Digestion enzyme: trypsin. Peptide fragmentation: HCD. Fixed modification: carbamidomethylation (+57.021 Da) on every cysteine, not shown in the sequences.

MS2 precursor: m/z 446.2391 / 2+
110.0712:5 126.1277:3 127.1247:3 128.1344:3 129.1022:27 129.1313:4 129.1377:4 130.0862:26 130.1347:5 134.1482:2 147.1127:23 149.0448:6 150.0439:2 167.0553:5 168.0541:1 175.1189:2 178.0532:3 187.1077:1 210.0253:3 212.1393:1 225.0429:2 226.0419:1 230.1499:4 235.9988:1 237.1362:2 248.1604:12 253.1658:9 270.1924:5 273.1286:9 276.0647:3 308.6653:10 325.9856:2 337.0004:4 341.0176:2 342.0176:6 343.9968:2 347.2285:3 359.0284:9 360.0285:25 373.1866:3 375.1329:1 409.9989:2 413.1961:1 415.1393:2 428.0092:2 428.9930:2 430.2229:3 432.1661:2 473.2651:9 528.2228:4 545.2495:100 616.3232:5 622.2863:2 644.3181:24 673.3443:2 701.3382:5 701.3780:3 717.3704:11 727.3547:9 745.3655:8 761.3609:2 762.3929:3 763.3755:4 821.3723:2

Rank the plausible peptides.
LRCDVTK, high

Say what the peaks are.
y1 = 147.11, y2 = 248.16, y3 = 347.23, y5 = 622.29, b2 = 270.19, b3 = 430.22, b4 = 545.25, b4++ = 273.13, b5 = 644.32, b6 = 745.37, b6++ = 373.19, y1-H2O = 129.10, y1-NH3 = 130.09, y2-H2O = 230.15, y6-NH3 = 761.36, b2-NH3 = 253.17, b3-NH3 = 413.20, b4-NH3 = 528.22, b6-H2O = 727.35, a5 = 616.32, a6 = 717.37, internal CD = 276.06, internal CDV = 375.13, internal RCD = 432.17

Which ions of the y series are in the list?
y1, y2, y3 and y5.

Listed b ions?
b2, b3, b4, b5 and b6.

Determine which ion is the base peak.
Peak m/z 545.2495 -> b4: the first 4 residues (LRCD), charge 1+.